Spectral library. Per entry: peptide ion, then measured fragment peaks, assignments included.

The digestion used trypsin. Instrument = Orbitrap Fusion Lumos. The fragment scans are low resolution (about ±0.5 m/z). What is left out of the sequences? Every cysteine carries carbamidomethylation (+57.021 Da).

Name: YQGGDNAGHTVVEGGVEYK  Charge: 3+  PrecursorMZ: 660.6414
- 181.08 , 12
- 258.13 , 2
- 275.10 , 5 [b_2-NH3]
- 292.22 , 10 [b_2]
- 310.23 , 9 [y_2]
- 421.22 , 3 [y_3-H2O]
- 439.27 , 3 [y_3]
- 451.39 , 2
- 483.93 , 2
- 492.22 , 2 [b_10-H2O++]
- 581.21 , 3
- 594.44 , 5
- 595.27 , 2
- 600.55 , 10 [b_12++ or y_11-H2O++]
- 605.96 , 2
- 609.35 , 9 [y_11++]
- 621.18 , 2
- 629.10 , 3
- 634.24 , 3
- 638.36 , 2
- 643.37 , 3
- 649.35 , 7
- 652.42 , 11 [y_6]
- 655.36 , 3
- 664.39 , 2
- 673.58 , 3 [y_13++]
- 690.56 , 2
- 692.37 , 2
- 710.32 , 5
- 721.63 , 3
- 730.37 , 4 [y_14++]
- 731.09 , 2
- 763.23 , 3
- 770.52 , 2
- 781.41 , 14 [y_7]
- 788.19 , 4 [y_15++]
- 791.36 , 3
- 804.18 , 2
- 809.35 , 5
- 816.35 , 3 [y_16++]
- 817.13 , 4
- 821.55 , 2
- 827.59 , 2
- 836.17 , 19 [b_17++ or y_17-H2O++]
- 845.13 , 100 [y_17++]
- 880.47 , 15 [y_8]
- 891.58 , 9
- 900.61 , 31
- 908.65 , 12 [b_18-H2O++]
- 920.51 , 3
- 979.58 , 13 [y_9]
- 1019.60 , 3
- 1037.46 , 4
- 1080.60 , 18 [y_10]
- 1148.53 , 2
- 1151.55 , 5
- 1217.70 , 5 [y_11]
- 1250.71 , 3
- 1274.67 , 10 [y_12]
- 1345.78 , 2 [y_13]
- 1361.71 , 3
- 1379.66 , 10
- 1490.77 , 3
- 1542.84 , 3
Confidence: high